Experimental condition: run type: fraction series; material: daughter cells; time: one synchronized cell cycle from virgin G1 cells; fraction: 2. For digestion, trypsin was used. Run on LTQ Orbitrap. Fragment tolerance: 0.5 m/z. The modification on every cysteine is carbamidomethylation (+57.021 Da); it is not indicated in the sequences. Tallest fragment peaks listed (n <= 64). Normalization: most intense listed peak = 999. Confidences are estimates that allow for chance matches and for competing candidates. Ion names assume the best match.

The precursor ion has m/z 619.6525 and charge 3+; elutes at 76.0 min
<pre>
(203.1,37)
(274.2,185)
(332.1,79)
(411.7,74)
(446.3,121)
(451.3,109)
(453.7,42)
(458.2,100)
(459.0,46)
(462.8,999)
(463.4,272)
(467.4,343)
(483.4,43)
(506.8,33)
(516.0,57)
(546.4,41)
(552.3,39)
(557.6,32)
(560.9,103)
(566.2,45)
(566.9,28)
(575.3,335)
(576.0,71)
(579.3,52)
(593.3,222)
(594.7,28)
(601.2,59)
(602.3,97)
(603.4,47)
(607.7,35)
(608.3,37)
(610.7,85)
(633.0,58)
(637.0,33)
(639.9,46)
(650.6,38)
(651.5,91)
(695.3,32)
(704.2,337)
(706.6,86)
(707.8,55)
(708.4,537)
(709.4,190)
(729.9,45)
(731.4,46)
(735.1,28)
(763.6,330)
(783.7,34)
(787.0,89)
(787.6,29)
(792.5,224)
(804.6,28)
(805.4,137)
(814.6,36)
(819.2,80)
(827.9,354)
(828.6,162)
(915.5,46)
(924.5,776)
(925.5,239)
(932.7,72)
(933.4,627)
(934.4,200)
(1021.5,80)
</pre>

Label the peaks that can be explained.
- 462.8: y(8)++
- 924.5: y(8)+
- 933.4: b(8)+
- 708.4: b(6)+
- 827.9: y(14)++
- 467.4: b(8)++
- 575.3: y(10)++
- 763.6: y(13)++
- 925.5: y(8)+ 13C
- 934.4: b(8)+ 13C
- 709.4: b(6)+ 13C
- 805.4: b(7)+
- 458.2: b(8)-H2O++
- 332.1: b(3)+
- 579.3: b(5)+
- 915.5: b(8)-H2O+
- 639.9: y(11)++
- 203.1: b(2)+

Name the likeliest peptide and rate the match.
{"SDELK[Label:13C(6)]EPQPLDFGDVR[Label:13C(6)]": "99%"}